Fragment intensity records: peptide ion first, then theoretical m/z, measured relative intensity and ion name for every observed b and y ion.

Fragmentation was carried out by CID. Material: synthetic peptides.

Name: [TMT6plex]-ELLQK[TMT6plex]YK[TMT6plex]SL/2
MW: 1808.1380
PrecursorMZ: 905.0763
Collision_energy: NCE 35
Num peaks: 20
359.213 170 b1+
472.297 190 b2+
535.852 20 b5++
548.860 30 y5++
576.392 120 y3+
585.381 180 b3+
612.889 60 y6++
617.384 70 b6++
669.431 60 y7++
713.440 150 b4+
725.974 350 y8++
739.455 270 y4+
796.013 999 b7++
839.529 529 b8++
1070.697 210 b5+
1096.713 200 y5+
1224.772 210 y6+
1233.761 120 b6+
1337.856 180 y7+
1450.940 100 y8+

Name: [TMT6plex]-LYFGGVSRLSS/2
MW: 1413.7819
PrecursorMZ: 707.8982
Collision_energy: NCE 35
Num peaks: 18
343.254 529 b1+
462.267 47 y4+
506.318 529 b2+
549.299 82 y5+
555.319 905 b8++
611.861 235 b9++
648.367 35 y6+
653.386 329 b3+
655.377 811 b10++
710.407 82 b4+
762.410 494 y8+
767.429 423 b5+
866.497 552 b6+
909.479 646 y9+
953.529 176 b7+
1072.542 999 y10+
1109.630 12 b8+
1222.715 12 b9+

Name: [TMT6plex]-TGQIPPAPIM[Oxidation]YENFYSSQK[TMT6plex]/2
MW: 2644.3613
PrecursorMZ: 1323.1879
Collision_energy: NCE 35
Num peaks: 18
516.298 656 b3+
591.366 31 y3+
629.382 999 b4+
678.398 94 y4+
726.435 62 b5+
841.462 94 y5+
894.525 281 b7+
988.530 62 y6+
1009.001 780 y15++
1065.543 31 y16++
1102.573 125 y7+
1104.661 94 b9+
1231.616 31 y8+
1394.679 62 y9+
1541.714 31 y10+
1543.803 31 b12+
1751.851 187 y12+
1919.941 62 y14+

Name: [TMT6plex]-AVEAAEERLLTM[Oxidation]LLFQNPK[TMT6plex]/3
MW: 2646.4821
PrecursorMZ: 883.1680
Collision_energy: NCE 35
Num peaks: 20
376.276 30 y1+
473.328 80 y2+
529.318 10 b3+
587.371 30 y3+
715.430 20 y4+
780.419 20 b12++
800.435 40 b6+
836.961 30 b13++
860.013 20 y12++
862.498 999 y5+
893.503 40 b14++
924.534 20 y13++
929.478 10 b7+
967.037 30 b15++
975.582 20 y6+
1031.066 20 b16++
1060.093 20 y16++
1088.667 80 y7+
1124.614 20 y17++
1174.148 10 y18++

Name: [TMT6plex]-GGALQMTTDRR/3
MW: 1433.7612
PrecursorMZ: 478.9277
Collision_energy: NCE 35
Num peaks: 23
166.114 999 y2++
175.119 210 y1+
223.627 20 y3++
274.151 20 y4++
324.675 50 y5++
331.220 80 y2+
344.213 40 b2+
390.195 70 y6++
415.250 350 b3+
446.247 50 y3+
454.224 40 y7++
510.766 30 y8++
528.334 370 b4+
546.285 30 y9++
547.295 50 y4+
574.796 30 y10++
630.832 300 b10++
648.342 40 y5+
656.393 360 b5+
779.383 30 y6+
787.433 60 b6+
888.481 20 b7+
1104.556 599 b9+

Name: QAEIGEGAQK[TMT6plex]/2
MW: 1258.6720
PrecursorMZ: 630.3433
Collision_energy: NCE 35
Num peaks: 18
200.103 33 b2+
329.146 206 b3+
376.276 782 y1+
409.732 98 y6++
442.230 174 b4+
466.274 228 y7++
499.251 54 b5+
504.334 695 y2+
530.795 434 y8++
566.314 76 y9++
575.371 271 y3+
685.315 43 b7+
756.352 261 b8+
761.435 261 y5+
818.457 999 y6+
884.411 239 b9+
931.541 304 y7+
1060.584 109 y8+

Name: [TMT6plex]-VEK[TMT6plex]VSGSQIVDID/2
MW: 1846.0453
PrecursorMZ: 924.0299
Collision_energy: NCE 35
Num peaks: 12
458.281 10 b2+
573.350 10 b7++
637.379 170 b8++
693.922 230 b9++
695.393 30 y11++
743.456 230 b10++
800.969 999 b11++
815.539 10 b3+
857.511 280 b12++
914.608 20 b4+
1001.640 10 b5+
1273.752 10 b8+

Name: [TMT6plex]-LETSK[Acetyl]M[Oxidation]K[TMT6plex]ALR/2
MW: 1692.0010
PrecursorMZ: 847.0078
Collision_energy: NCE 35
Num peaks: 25
288.203 70 y2+
343.254 509 b1+
359.240 170 y3+
472.297 999 b2+
489.262 70 b6++
517.323 130 y6++
560.839 40 y7++
573.345 320 b3+
611.363 490 y8++
660.377 230 b4+
667.891 70 b7++
675.884 170 y9++
703.410 130 b8++
716.498 390 y4+
759.952 470 b9++
830.482 440 b5+
863.533 70 y5+
977.518 110 b6+
1033.639 150 y6+
1120.671 180 y7+
1221.719 619 y8+
1334.775 120 b7+
1350.761 380 y9+
1405.812 70 b8+
1518.897 480 b9+

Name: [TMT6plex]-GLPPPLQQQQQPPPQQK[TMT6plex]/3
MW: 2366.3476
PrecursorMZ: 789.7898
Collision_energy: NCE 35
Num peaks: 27
287.192 20 b1+
365.226 50 y4++
376.276 70 y1+
400.276 270 b2+
413.753 120 y5++
462.279 999 y6++
497.328 20 b3+
504.334 40 y2+
526.309 30 y7++
590.338 40 y8++
594.381 50 b4+
632.393 20 y3+
654.367 30 y9++
691.434 10 b5+
718.396 50 y10++
729.446 70 y4+
804.518 80 b6+
826.498 110 y5+
923.551 929 y6+
932.577 130 b7+
984.547 80 y15++
1051.610 60 y7+
1060.635 80 b8+
1179.668 20 y8+
1188.694 50 b9+
1316.752 30 b10+
1444.811 240 b11+

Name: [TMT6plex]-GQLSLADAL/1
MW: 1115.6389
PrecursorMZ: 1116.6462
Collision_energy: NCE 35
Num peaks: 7
415.250 60 b2+
528.334 80 b3+
615.366 150 b4+
728.450 180 b5+
799.488 210 b6+
914.514 999 b7+
985.552 360 b8+

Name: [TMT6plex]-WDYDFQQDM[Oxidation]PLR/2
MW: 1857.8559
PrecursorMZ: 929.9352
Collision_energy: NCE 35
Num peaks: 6
531.276 444 b2+
532.291 444 y4+
809.367 777 b4+
1050.504 333 y8+
1327.579 999 b8+
1328.594 666 y10+

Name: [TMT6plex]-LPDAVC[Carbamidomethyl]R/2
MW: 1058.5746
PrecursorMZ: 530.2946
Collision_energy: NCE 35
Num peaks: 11
175.119 60 y1+
335.150 10 y2+
343.254 450 b1+
434.218 10 y3+
505.255 999 y4+
555.334 849 b3+
620.282 20 y5+
626.371 150 b4+
717.335 749 y6+
725.440 220 b5+
885.470 90 b6+

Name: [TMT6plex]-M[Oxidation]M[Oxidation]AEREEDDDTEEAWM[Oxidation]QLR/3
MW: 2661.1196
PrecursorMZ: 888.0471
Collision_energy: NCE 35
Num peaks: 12
563.297 400 y4+
595.278 599 b3+
627.271 599 b8++
684.784 599 b9++
742.298 999 b10++
857.343 400 b12++
921.864 200 b13++
957.383 200 b14++
969.910 200 y15++
1179.546 799 y9+
1294.573 400 y10+
1409.600 400 y11+

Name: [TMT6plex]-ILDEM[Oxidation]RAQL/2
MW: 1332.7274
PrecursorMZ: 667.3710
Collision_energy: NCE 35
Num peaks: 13
343.254 139 b1+
456.338 93 b2+
487.299 23 y4+
502.276 93 b6++
537.794 46 b7++
571.365 999 b3+
601.824 325 b8++
634.334 302 y5+
700.408 465 b4+
763.377 534 y6+
847.443 23 b5+
878.404 70 y7+
991.488 139 y8+